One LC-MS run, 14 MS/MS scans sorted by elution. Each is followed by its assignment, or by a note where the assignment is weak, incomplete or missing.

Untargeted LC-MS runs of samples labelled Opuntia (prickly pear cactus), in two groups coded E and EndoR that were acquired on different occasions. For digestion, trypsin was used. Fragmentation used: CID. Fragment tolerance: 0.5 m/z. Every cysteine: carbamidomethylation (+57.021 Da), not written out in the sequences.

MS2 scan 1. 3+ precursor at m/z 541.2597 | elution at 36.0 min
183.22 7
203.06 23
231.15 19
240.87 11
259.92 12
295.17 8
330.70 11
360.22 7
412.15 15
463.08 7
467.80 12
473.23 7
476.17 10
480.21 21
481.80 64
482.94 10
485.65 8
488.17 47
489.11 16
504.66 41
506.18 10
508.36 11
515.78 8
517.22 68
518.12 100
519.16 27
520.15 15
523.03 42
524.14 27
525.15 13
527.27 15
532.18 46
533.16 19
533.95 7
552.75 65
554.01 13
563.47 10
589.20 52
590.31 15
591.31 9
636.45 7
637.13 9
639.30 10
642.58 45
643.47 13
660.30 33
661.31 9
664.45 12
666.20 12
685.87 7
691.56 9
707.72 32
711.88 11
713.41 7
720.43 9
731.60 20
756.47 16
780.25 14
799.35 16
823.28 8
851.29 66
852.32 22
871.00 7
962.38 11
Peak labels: {"y5^2+": 295.17, "y6^2+": 330.70, "y7^2+ or b5-NH3": 412.15, "y8^2+": 476.17, "b9^2+": 481.80, "b10-H2O^2+": 508.36, "b10^2+": 517.22, "y4": 518.12, "y4 13C": 519.16, "b11^2+": 552.75, "y5": 589.20, "y5 13C": 590.31, "y6": 660.30, "y6 13C": 661.31, "y13^2+": 711.88, "b8": 799.35, "y7": 823.28, "b9": 962.38}
Top candidate: AQASALEQYAAPNCK (90%)
Explained intensity: 40%; Observed mass: 1620.757 Da

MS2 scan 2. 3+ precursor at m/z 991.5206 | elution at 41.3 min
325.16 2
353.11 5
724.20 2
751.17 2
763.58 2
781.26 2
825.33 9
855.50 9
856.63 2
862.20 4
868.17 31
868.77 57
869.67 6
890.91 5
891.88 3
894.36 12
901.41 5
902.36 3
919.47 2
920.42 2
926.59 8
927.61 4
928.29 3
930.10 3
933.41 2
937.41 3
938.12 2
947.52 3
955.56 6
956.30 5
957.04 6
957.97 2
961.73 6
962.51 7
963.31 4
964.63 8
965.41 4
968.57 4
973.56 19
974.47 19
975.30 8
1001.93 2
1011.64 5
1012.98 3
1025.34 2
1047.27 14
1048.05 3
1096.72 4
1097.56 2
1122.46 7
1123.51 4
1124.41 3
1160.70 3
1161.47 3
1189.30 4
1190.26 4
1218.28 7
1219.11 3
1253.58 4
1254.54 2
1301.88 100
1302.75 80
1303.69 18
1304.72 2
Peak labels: {"y20^2+": 855.50, "y32^3+": 868.17, "y21^2+": 890.91, "y22^2+": 926.59, "y24^2+": 1011.64, "y25^2+": 1047.27, "y26^2+": 1096.72, "y28^2+": 1160.70, "y29^2+": 1189.30, "y32^2+": 1301.88}
Top candidate: LASVPAGGGAVAVAAAPAGGGAAAGGAAAEPAKEEK (90%)
Explained intensity: 32%; Observed mass: 2971.540 Da

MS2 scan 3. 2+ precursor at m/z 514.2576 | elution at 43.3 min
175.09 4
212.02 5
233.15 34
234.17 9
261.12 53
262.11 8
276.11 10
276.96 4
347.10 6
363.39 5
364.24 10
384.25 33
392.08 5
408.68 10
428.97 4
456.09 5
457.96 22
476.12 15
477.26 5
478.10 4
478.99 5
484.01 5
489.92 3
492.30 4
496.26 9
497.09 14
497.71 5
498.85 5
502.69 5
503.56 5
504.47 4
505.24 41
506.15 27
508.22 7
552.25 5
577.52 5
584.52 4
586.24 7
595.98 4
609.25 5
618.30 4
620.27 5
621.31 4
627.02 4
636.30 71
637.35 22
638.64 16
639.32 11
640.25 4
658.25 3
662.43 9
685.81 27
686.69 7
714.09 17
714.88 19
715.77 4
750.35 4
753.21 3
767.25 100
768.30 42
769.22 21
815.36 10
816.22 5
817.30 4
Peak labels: {"y1": 175.09, "a2": 233.15, "b2": 261.12, "y2": 276.11, "a3": 364.24, "y6^2+": 384.25, "b3": 392.08, "y7^2+": 457.96, "y4": 476.12, "y4 13C": 477.26, "parent-H2O^2+": 505.24, "b4": 552.25, "y5-H2O": 618.30, "y5": 636.30, "y5 13C": 637.35, "b5": 639.32, "b5 13C": 640.25, "y6-NH3": 750.35, "y6": 767.25, "y6 13C": 768.30}
Top candidate: LFMCSITR (99%)
Explained intensity: 59%; Observed mass: 1026.501 Da

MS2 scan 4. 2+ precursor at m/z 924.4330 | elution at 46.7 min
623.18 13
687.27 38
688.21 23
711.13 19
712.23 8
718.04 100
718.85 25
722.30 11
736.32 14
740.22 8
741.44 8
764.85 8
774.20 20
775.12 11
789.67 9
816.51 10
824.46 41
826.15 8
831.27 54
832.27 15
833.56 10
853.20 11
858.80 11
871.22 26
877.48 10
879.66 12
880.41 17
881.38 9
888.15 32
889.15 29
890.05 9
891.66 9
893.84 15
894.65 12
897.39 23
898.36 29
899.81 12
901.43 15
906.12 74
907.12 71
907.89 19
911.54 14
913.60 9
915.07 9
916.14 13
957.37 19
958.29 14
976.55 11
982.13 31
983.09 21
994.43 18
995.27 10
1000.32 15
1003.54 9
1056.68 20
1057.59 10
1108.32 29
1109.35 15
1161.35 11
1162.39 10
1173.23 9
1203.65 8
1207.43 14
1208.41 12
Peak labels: {"b6-H2O": 623.18, "y6": 687.27, "b7-H2O": 722.30, "b7": 740.22, "y7": 774.20, "y7 13C": 775.12, "y15^2+": 824.46, "y8": 831.27, "y8 13C": 832.27, "y9": 994.43, "y9 13C": 995.27, "b9-NH3": 1000.32, "y10": 1108.32, "y10 13C": 1109.35, "b11": 1161.35, "y11": 1207.43, "y11 13C": 1208.41}
Top candidate: SLGYGYVNYGSPQDATR (99%)
Explained intensity: 27%; Observed mass: 1846.851 Da

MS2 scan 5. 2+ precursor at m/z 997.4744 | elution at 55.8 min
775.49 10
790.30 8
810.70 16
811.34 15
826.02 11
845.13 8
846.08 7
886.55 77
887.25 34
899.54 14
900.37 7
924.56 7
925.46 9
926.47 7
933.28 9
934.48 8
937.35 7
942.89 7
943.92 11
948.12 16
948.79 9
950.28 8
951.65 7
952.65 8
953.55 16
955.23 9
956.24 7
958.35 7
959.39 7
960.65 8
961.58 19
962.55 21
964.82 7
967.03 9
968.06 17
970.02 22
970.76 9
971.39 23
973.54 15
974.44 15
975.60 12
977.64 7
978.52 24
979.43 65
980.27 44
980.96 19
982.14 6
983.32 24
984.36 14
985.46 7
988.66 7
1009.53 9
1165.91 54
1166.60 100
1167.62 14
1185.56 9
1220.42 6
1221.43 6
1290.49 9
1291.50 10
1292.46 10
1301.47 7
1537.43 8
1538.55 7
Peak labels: {"y14^2+": 826.02, "b8": 887.25, "y15^2+": 899.54, "y16^2+": 948.12, "y8": 978.52, "y10": 1220.42, "y13": 1537.43, "y13 13C": 1538.55}
Top candidate: VPFISDDLELECEGKDK (90%)
Explained intensity: 12%; Observed mass: 1992.934 Da

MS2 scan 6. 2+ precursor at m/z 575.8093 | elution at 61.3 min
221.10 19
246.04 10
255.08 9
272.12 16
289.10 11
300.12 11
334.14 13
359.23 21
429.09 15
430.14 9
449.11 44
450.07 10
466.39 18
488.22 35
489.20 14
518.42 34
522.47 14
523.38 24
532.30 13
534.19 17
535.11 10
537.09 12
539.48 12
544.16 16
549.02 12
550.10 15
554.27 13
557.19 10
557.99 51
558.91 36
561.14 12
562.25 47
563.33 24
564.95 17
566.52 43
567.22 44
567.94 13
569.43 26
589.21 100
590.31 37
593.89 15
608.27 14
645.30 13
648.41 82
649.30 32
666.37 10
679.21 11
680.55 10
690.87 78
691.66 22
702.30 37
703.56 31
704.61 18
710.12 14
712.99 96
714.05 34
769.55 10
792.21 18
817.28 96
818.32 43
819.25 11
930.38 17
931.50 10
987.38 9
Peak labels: {"b2": 221.10, "y2": 246.04, "b3": 334.14, "y3": 359.23, "b4": 449.11, "b4 13C": 450.07, "y4": 488.22, "y4 13C": 489.20, "a5": 534.19, "b5-H2O": 544.16, "b5": 562.25, "parent-H2O^2+": 566.52, "y5": 589.21, "y5 13C": 590.31, "b6-H2O": 645.30, "y6": 702.30, "b7": 792.21, "y7": 817.28, "y7 13C": 818.32, "y8": 930.38, "y8 13C": 931.50, "y9": 987.38}
Top candidate: YGIDLTELAR (99%)
Explained intensity: 41%; Observed mass: 1149.604 Da

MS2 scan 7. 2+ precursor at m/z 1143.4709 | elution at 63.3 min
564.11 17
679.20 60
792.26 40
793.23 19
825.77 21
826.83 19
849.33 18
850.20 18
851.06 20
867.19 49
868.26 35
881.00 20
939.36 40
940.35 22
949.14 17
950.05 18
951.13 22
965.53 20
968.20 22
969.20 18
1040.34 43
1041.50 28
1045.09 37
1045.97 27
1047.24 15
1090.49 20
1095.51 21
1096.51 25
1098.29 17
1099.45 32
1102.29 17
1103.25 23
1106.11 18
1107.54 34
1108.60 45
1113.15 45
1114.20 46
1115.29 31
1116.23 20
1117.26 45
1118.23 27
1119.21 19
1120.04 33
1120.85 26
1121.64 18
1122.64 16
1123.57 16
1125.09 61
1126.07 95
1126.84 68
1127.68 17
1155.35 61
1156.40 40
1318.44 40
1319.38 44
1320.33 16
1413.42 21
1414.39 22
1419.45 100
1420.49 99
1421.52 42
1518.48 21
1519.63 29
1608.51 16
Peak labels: {"y5": 564.11, "y6": 679.20, "y7": 792.26, "y7 13C": 793.23, "b7-H2O": 849.33, "b7-NH3": 850.20, "b7": 867.19, "b7 13C": 868.26, "y8": 939.36, "y8 13C": 940.35, "b8-NH3": 951.13, "b8": 968.20, "y9": 1040.34, "y9 13C": 1041.50, "y10": 1155.35, "y10 13C": 1156.40, "y11": 1318.44, "y12": 1419.45, "y12 13C": 1420.49, "y13": 1518.48}
Top candidate: CGDFCQVTYDTFIDDQSSK (99%)
Explained intensity: 39%; Observed mass: 2284.927 Da

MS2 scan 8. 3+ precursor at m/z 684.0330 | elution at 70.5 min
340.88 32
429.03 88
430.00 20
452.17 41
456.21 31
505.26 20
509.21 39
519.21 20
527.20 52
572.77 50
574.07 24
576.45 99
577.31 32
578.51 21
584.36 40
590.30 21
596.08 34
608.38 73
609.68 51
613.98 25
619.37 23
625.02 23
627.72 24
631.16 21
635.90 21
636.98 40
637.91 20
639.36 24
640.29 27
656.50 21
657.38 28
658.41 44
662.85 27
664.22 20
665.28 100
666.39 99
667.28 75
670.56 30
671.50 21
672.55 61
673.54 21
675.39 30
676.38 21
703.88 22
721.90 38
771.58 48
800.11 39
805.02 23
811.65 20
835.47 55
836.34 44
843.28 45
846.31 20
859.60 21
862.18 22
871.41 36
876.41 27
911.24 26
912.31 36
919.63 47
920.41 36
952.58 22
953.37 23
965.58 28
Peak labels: {"y4": 452.17, "y5": 509.21, "y11^2+": 527.20, "b11^2+": 572.77, "y6-H2O": 590.30, "y6 or b12^2+": 608.38, "b13-H2O^2+": 627.72, "b13^2+": 636.98, "b6": 639.36, "y7": 665.28, "b15^2+": 721.90, "b16^2+": 771.58, "b17^2+": 800.11, "y17^2+": 811.65, "y9 or b18^2+": 835.47, "y18^2+ or b19-H2O^2+": 862.18, "b19^2+": 871.41, "y19^2+": 919.63, "b20^2+": 952.58}
Top candidate: VIDTPITEAGFAGIGVGAAYK (99%)
Explained intensity: 34%; Observed mass: 2049.077 Da

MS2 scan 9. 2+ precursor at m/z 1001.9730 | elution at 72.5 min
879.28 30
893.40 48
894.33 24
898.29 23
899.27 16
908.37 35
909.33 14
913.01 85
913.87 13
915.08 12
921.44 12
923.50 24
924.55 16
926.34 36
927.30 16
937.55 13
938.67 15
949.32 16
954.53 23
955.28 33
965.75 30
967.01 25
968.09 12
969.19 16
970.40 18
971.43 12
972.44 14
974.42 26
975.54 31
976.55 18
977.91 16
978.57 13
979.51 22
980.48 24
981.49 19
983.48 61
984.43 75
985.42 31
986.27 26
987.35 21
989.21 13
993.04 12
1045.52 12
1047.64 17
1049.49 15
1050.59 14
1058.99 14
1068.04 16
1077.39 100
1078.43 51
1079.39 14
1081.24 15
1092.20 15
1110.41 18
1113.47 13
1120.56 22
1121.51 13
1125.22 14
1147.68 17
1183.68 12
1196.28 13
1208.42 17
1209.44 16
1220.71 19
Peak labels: {"y7": 893.40, "y7 13C": 894.33, "b9-H2O": 908.37, "b9-H2O 13C": 909.33, "b9": 926.34, "b9 13C": 927.30, "y8": 980.48, "y8 13C": 981.49, "parent-H2O^2+": 993.04, "y9": 1077.39, "y9 13C": 1078.43, "b11": 1110.41, "y10": 1208.42, "y10 13C": 1209.44}
Top candidate: SGLGGFEFMPSPPPTYYR (60%); alternatively another sequence or form (40%)
Observed mass: 2001.931 Da

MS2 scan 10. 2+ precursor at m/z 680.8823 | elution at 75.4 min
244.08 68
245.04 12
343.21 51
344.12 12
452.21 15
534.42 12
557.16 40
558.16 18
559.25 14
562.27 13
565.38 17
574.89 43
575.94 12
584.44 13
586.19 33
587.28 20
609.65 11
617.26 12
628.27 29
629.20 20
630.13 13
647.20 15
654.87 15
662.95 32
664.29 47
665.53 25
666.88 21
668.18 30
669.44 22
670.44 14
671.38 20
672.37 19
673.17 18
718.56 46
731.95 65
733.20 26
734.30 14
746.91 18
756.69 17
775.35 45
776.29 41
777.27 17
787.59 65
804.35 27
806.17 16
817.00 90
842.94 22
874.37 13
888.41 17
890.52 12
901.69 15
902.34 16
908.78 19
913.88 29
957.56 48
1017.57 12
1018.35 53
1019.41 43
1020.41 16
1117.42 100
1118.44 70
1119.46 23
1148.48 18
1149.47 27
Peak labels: {"y2": 244.08, "y3": 343.21, "b3": 344.12, "y5": 557.16, "y5 13C": 558.16, "y10^2+": 574.89, "b5": 586.19, "y6": 628.27, "b6": 733.20, "b6 13C": 734.30, "y7": 775.35, "b7": 804.35, "y8": 888.41, "y9": 1017.57, "b9": 1018.35, "b9 13C": 1019.41, "b10": 1117.42, "b10 13C": 1118.44, "y10": 1148.48}
Top candidate: IVMELFADVVPK (99%)
Explained intensity: 40%; Observed mass: 1359.750 Da

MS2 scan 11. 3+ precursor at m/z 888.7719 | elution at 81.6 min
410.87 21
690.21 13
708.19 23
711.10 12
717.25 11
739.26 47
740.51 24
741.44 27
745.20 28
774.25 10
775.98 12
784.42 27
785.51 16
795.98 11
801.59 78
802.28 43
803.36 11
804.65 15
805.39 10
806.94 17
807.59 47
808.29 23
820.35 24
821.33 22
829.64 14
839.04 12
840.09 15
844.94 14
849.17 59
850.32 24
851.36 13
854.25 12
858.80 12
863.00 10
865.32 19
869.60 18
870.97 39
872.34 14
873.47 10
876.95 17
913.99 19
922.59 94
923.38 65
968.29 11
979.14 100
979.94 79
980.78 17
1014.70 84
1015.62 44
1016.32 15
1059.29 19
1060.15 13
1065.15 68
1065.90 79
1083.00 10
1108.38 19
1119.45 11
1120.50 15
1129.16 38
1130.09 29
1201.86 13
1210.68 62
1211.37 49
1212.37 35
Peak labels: {"b6": 708.19, "y14^2+": 784.42, "y21^3+": 807.59, "y15^2+": 849.17, "b15^2+": 858.80, "y16^2+": 922.59, "b8": 968.29, "y17^2+": 979.14, "y18^2+": 1014.70, "y19^2+": 1065.15, "y20^2+": 1129.16, "y21^2+": 1210.68}
Top candidate: LMYQTALFESGFVLDDPKDFATR (90%)
Explained intensity: 34%; Observed mass: 2663.294 Da

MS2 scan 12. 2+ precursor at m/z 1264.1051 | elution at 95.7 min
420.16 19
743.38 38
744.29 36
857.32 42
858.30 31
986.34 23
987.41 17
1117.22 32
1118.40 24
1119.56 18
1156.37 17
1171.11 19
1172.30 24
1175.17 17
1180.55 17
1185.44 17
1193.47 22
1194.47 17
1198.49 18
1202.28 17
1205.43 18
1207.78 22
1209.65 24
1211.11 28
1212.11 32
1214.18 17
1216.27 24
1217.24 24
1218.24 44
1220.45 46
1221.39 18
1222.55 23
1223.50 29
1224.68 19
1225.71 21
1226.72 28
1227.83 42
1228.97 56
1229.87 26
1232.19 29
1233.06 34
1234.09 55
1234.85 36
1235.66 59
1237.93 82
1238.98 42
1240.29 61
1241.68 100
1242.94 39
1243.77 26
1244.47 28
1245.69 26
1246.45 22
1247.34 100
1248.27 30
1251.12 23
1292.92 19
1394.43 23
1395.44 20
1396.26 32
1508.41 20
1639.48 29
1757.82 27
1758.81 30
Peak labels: {"y4": 420.16, "y7": 743.38, "y8": 857.32, "y9 or b9-H2O": 986.34, "y20^2+": 1171.11, "y21^2+": 1220.45, "b11": 1247.34, "b11 13C": 1248.27, "b12": 1394.43, "b12 13C": 1395.44}
Top candidate: SVSQLMNLMDQFM[Oxidation]ENPLLSASR (80%); alternatively SVSQLMNLM[Oxidation]DQFMENPLLSASR (5%)
Same sequence; the site is what is uncertain.
Observed mass: 2526.196 Da

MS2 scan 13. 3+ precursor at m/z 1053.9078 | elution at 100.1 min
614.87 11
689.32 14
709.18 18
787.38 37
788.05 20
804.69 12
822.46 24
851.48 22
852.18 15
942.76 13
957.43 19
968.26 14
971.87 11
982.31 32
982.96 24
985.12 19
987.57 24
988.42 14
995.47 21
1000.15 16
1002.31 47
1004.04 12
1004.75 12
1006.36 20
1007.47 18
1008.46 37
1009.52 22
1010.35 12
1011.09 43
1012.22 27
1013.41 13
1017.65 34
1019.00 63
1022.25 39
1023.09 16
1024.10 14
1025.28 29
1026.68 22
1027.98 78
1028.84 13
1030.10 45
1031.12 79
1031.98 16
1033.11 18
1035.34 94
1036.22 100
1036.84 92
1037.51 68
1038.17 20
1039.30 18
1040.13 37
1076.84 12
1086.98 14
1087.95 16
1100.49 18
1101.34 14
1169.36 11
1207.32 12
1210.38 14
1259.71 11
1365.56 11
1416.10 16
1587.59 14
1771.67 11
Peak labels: {"b6": 689.32, "y6": 709.18, "y14^2+": 787.38, "y7": 822.46, "y15^2+": 851.48, "b9": 987.57, "b9 13C": 988.42, "y18^2+": 995.47, "y9": 1008.46, "y9 13C": 1009.52, "b19-H2O^2+": 1011.09, "b20^2+": 1076.84, "y20^2+": 1086.98, "b10": 1100.49, "b10 13C": 1101.34}
Top candidate: ALNYQVANIIASSIQPLQNLSVLNYVEGK (90%)
Explained intensity: 19%; Observed mass: 3158.702 Da

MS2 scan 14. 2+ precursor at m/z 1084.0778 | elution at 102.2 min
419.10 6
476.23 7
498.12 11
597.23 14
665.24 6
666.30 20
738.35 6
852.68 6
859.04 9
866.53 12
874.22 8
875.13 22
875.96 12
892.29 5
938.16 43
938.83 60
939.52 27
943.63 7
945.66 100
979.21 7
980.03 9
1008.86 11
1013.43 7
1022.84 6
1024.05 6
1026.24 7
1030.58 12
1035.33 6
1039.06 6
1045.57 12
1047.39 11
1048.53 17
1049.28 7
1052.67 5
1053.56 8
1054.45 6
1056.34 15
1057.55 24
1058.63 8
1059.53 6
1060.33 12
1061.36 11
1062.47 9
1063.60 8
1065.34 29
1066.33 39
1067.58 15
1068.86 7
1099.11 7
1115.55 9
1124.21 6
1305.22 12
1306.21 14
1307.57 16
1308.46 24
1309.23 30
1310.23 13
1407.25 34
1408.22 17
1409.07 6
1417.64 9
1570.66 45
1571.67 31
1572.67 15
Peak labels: {"y4": 476.23, "b5": 498.12, "b6": 597.23, "a7": 666.30, "y6": 738.35, "y7": 866.53, "y8": 1013.43, "y13": 1570.66, "y13 13C": 1571.67}
Top candidate: VVDALVPLSEMFQYVSTLR (90%)
Explained intensity: 15%; Observed mass: 2166.141 Da